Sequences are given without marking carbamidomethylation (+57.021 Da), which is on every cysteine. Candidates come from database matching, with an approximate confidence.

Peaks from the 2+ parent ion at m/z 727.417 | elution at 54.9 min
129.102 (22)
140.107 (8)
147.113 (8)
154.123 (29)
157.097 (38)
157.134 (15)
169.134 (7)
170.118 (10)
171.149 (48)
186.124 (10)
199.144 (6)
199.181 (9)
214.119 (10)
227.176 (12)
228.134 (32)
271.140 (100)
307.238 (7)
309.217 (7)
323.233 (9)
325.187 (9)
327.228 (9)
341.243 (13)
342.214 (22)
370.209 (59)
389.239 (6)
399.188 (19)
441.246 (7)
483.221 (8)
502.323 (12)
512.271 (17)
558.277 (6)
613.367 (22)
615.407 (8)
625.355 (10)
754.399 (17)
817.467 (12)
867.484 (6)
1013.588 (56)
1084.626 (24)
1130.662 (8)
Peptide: (carb)-LNVAPVSDIIEIK
How sure: very likely, 90%
Theoretical neutral mass: 1452.8188 Da | Share of listed intensity explained: 62% | Cleavages seen: 9 of 12 | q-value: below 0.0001 | Species: Mus musculus | Stretches of unproven order: P5-V6, S7-D8, E11-I12
Peak identities:
ion	m/z
b2	271.140
b3	370.209
y9	1013.588
b1	157.097
y10	1084.626
a3	342.214
a1	129.102
int PVSD	399.188
int PVSDI	512.271
y4	502.323
int II	227.176
y7	817.467
int NV	214.119
int PVSDII	625.355
int NV-CO	186.124
int II-CO	199.181
y5	615.407
y1	147.113
b4	441.246
y3	389.239

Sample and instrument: The biological material was derived from Mus musculus. Sample details: strain: NIH3T3; material: cell lysate; extract: biotinylated 20(S)-hydroxycholesterol probe pulldown. Proteins were digested with trypsin. Fragment ions were generated by HCD.